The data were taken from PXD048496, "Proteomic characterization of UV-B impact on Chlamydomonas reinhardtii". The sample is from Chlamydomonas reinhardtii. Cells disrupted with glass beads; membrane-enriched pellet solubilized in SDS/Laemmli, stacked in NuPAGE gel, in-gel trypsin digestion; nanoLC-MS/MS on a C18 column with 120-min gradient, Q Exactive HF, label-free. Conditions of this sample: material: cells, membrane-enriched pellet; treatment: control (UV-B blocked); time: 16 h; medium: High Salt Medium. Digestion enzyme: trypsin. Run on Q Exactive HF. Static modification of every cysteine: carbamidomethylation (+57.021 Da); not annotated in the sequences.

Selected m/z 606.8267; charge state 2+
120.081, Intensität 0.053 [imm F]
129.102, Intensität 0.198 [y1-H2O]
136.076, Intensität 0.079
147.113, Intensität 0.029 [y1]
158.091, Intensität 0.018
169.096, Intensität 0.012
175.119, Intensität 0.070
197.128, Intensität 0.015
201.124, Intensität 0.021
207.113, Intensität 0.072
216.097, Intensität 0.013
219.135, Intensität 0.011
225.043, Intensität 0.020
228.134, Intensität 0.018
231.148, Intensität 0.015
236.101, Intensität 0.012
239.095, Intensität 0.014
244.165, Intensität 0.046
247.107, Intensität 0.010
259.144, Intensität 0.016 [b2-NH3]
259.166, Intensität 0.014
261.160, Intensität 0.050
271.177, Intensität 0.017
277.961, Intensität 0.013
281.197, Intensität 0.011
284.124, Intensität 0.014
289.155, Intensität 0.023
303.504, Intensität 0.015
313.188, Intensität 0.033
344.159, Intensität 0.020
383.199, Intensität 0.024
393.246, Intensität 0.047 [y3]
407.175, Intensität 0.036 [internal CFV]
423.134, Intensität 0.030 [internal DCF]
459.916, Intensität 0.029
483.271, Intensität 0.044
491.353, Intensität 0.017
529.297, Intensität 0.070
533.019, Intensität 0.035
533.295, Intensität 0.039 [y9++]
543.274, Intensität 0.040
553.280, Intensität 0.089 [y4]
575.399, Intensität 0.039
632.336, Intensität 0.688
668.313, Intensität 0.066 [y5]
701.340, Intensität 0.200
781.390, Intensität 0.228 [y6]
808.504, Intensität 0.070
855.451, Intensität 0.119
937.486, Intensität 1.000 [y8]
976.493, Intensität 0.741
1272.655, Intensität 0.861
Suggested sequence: FKGVLDCFVK, probability 99%
Molecular formula: C57H89N13O14S
Share of listed intensity explained: 33%
Bond coverage: 7 of 9
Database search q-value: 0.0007
Source protein: Uncharacterized protein (CHLRE_06g278750v5, A8J1X0)
Position in protein: 244-253
Species: Chlamydomonas reinhardtii
Order not fixed by the main ion series: G3-V4, F8-V9